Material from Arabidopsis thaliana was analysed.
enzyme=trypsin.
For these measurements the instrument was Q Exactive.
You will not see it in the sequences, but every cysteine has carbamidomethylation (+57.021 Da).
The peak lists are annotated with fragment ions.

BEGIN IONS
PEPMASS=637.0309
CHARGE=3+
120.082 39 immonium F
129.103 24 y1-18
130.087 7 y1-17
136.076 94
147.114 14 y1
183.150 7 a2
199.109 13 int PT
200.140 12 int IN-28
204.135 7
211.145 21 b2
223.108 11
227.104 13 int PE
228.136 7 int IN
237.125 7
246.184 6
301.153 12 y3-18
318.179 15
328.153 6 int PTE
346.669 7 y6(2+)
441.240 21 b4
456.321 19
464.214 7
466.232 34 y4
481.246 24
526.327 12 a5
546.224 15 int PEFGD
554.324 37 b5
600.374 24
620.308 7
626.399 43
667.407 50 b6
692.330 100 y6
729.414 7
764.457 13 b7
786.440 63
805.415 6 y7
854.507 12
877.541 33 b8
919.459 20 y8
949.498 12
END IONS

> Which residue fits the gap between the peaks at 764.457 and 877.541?
The residue mass of leucine or isoleucine (L/I) is 113.084, which matches the gap of 113.084.

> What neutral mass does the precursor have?
From (m/z − 1.00728) × 3 we get 1908.071 Da.

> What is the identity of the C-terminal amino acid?
K, that is, lysine.

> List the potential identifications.
LPTEIIPIINIPEFGDK
Estimated confidence: 0.99

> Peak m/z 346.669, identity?
At m/z 346.669 the ion is y6(2+), which denotes the last 6 residues (PEFGDK), charge 2+.

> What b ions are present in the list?
b2, b4, b5, b6, b7 and b8.

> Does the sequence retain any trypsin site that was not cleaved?
Count: 0.